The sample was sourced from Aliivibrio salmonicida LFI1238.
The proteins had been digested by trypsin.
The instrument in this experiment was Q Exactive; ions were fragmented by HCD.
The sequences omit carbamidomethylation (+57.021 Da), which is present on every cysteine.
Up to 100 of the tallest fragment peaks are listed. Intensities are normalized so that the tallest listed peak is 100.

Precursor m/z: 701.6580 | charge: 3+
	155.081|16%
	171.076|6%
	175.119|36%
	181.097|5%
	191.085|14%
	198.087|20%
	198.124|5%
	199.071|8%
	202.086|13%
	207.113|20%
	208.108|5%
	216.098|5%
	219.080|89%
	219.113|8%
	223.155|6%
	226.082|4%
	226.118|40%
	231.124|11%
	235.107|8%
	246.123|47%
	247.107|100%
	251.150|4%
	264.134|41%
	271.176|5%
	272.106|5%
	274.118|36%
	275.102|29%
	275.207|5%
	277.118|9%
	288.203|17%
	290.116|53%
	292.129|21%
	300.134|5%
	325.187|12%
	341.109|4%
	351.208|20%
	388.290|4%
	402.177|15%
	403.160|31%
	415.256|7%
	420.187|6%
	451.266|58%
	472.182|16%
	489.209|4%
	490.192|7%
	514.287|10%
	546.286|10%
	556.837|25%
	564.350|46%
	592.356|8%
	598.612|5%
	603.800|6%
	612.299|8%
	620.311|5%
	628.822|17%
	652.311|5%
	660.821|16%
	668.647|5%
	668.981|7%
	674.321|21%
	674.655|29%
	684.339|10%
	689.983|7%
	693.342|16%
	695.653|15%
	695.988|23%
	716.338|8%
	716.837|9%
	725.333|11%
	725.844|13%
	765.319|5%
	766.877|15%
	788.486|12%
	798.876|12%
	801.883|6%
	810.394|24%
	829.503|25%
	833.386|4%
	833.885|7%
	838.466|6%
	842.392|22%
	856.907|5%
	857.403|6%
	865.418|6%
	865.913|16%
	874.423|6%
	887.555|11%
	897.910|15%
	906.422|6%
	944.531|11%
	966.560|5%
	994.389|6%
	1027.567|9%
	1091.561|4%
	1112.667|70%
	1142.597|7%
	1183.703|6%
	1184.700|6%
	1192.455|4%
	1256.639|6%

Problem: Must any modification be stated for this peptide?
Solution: Affirmative: oxidation on M9.

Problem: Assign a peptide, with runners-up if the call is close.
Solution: QYQSFENDM[Oxidation]DKHIYLR, 99%

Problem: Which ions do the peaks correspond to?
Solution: 175.119 = y1 | 264.134 = a2 | 271.176 = y2-NH3 | 274.118 = b2-H2O | 275.102 = b2-NH3 | 288.203 = y2 | 292.129 = b2 | 351.208 = y5^2 | 402.177 = b3-H2O | 403.160 = b3-NH3 | 415.256 = y6^2 | 420.187 = b3 | 451.266 = y3 | 489.209 = b4-H2O | 490.192 = b4-NH3 | 514.287 = y8-CH4SO^2 | 546.286 = y8^2 | 564.350 = y4 | 603.800 = y9^2 | 628.822 = y10-CH4SO^2 | 652.311 = y10-NH3^2 | 660.821 = y10^2 | 695.653 = p-H2O^3 | 695.988 = p-NH3^3 | 716.338 = y11-H2O^2 | 716.837 = y11-H2O^2 isotope | 765.319 = b6-H2O | 766.877 = y12-CH4SO^2 | 798.876 = y12^2 | 810.394 = y13-CH4SO^2 | 829.503 = y6 | 833.386 = y13-H2O^2 | 833.885 = y13-NH3^2 | 842.392 = y13^2 | 874.423 = y14-CH4SO^2 | 897.910 = y14-NH3^2 | 906.422 = y14^2 | 944.531 = y7 | 994.389 = b8-H2O | 1027.567 = y8-CH4SO | 1091.561 = y8 | 1142.597 = y9-CH4SO | 1256.639 = y10-CH4SO
Probably mixed in: M[Oxidation]AAPQVSAEILKK/2 at m/z 701.39, with 219.080 = b2 | 275.207 = y2 | 290.116 = b3 | 388.290 = y3 | 788.486 = y7 | 887.555 = y8 | 1112.667 = y10 | 1183.703 = y11